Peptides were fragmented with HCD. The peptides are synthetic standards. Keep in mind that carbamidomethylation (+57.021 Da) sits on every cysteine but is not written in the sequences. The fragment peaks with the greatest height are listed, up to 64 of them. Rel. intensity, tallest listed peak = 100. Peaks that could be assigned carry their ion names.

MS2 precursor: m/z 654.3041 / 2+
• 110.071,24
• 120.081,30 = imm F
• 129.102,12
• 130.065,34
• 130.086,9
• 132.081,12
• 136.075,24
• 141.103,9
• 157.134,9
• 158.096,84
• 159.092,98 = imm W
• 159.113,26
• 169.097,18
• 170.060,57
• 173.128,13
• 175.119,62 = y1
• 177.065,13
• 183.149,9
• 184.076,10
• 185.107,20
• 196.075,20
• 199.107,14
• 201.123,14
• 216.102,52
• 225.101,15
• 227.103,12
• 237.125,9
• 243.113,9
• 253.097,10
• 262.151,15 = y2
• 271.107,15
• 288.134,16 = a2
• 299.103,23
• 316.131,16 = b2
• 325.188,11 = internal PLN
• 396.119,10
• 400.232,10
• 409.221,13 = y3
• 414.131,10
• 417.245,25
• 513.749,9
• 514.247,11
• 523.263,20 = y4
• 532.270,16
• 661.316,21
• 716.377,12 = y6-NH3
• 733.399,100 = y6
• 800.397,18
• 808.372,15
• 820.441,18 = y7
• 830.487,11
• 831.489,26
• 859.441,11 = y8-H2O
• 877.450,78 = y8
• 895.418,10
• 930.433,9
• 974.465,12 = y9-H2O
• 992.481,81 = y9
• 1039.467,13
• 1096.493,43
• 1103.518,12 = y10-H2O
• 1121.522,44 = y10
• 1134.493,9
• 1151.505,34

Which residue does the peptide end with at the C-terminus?
R, that is, arginine.

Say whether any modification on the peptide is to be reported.
Nope.

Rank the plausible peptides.
WEDGSPLNFSR (99%)

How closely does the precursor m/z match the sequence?
Since the calculated m/z is 654.3044, the error works out to -0.4 ppm.

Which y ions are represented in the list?
y1, y2, y3, y4, y6, y7, y8, y9 and y10.

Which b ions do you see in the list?
b2.

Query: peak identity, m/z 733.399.
m/z 733.399, ion y6, the last 6 residues (PLNFSR), charge 1+.